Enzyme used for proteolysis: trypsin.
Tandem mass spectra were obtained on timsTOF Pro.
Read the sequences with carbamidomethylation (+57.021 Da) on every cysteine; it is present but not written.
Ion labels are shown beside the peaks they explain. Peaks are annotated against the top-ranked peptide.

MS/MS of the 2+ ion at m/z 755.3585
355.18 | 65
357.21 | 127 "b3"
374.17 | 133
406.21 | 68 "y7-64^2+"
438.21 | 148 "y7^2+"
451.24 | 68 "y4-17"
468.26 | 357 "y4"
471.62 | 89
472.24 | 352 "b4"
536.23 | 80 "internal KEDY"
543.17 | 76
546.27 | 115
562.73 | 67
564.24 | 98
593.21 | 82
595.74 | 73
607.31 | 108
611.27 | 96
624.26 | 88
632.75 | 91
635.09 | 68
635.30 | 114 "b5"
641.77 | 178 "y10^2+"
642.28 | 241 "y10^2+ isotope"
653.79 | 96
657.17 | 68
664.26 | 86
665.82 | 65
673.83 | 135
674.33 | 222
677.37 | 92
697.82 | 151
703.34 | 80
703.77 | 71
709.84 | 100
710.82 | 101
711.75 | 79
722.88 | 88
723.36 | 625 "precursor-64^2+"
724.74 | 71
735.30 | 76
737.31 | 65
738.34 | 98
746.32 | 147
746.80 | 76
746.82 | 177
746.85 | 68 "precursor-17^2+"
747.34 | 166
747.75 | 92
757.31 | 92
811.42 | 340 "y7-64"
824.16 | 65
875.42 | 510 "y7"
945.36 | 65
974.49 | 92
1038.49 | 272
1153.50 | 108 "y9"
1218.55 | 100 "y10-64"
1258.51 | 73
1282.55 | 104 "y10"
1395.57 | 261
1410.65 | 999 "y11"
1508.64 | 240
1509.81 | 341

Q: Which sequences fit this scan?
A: VKEDYPYM[Oxidation]HGVR
P(correct): 0.99
Lower-ranked matches: none

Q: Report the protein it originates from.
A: Alpha-2-macroglobulin (LOC106580937, A0ABM3DLD8, Salmo salar), residues 426 to 437.

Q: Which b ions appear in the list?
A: b3, b4 and b5.

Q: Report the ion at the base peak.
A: m/z: 1410.65 | Ion: y11 | Description: the last 11 residues (KEDYPYMHGVR), charge 1+